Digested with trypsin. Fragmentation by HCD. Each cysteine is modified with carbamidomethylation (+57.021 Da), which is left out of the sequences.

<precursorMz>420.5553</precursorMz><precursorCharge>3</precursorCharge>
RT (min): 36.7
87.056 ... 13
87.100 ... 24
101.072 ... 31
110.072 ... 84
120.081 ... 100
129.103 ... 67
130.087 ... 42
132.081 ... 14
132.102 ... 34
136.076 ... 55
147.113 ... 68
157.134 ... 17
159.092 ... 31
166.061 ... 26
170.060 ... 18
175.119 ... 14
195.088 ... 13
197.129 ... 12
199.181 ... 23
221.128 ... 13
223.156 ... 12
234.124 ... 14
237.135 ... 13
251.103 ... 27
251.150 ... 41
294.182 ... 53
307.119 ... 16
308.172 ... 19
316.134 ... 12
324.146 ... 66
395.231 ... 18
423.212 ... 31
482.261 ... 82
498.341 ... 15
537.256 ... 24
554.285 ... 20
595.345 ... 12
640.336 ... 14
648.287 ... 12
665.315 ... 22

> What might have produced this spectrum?
WHVNQLSTFK (0.99)

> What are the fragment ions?
| m/z | ion |
|---|---|
| 87.056 | imm. N |
| 101.072 | imm. Q |
| 110.072 | imm. H |
| 120.081 | imm. F |
| 129.103 | y1-H2O |
| 130.087 | y1-NH3 |
| 147.113 | y1 |
| 159.092 | imm. W |
| 237.135 | int(HV) |
| 294.182 | y2 |
| 324.146 | b2 |
| 395.231 | y3 |
| 423.212 | b3 |
| 482.261 | y4 |
| 537.256 | b4 |
| 595.345 | y5 |
| 648.287 | b5-NH3 |
| 665.315 | b5 |